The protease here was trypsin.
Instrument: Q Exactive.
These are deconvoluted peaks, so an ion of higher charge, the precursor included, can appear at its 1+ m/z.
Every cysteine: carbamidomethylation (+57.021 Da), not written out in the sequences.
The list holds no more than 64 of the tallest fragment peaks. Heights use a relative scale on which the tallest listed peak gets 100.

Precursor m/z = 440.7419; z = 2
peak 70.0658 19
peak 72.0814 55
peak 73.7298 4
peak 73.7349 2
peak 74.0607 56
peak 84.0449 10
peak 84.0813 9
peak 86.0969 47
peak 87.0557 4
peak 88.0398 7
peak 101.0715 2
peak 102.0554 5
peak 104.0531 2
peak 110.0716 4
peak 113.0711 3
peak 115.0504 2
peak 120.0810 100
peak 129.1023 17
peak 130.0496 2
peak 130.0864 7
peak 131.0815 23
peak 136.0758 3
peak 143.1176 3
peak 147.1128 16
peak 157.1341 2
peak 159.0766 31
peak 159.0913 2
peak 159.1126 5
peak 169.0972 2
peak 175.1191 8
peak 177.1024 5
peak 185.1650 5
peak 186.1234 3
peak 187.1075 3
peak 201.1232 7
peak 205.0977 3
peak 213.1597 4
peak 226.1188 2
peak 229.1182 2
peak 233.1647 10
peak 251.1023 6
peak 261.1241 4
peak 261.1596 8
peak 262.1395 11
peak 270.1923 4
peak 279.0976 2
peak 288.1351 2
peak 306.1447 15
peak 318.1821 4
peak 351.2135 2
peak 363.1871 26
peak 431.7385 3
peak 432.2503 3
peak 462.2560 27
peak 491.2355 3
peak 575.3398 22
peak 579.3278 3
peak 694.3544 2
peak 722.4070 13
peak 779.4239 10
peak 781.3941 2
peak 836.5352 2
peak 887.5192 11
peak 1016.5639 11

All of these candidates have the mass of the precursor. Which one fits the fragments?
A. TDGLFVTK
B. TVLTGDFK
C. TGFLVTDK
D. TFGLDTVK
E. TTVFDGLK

Final answer: C, TGFLVTDK. Ion matches (b and y): 2 for A, 3 for B, 9 for C, 5 for D and 3 for E.

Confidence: 99%
Annotation: 147.1128 y1, 262.1395 y2, 363.1871 y3, 462.2560 y4, 575.3398 y5, 722.4070 y6, 779.4239 y7, 159.0766 b2, 306.1447 b3, 129.1023 y1-18, 130.0864 y1-17, 288.1351 b3-18, 74.0607 a1, 131.0815 a2, 431.7385 p-18^2, 177.1024 int GF-28, 185.1650 int LV-28, 201.1232 int VT, 205.0977 int GF, 213.1597 int LV, 233.1647 int FL-28, 261.1596 int FL, 318.1821 int GFL, 72.0814 imm V, 84.0813 imm K-17, 86.0969 imm L/I, 88.0398 imm D, 120.0810 imm F